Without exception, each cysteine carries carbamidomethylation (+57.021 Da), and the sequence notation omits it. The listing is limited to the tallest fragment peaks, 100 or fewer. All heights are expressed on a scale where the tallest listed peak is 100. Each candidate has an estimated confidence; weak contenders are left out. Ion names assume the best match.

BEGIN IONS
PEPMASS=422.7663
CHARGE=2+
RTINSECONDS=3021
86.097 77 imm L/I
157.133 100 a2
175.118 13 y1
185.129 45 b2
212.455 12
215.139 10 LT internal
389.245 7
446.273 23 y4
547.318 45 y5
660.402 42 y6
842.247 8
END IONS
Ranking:
1. AILTAISR - near certain, 99%
PTMs: none; Calculated mass: 843.5178 Da; Precursor error: +0.3 ppm; Matched intensity: 93%; Bond coverage: 4 of 7; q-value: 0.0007; Protein: Lrp/AsnC family transcriptional regulator (NMQ05_14955, A0ACD4B4T7); Observed mass: 843.518 Da; Order not fixed by the main ion series: A1-I2, A5-S7

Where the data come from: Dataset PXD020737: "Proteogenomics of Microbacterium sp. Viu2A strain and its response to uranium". organism=Microbacterium sp. Experimental condition: strain: Viu2A. Digestion enzyme: trypsin. What were the spectra measured on? Q Exactive HF.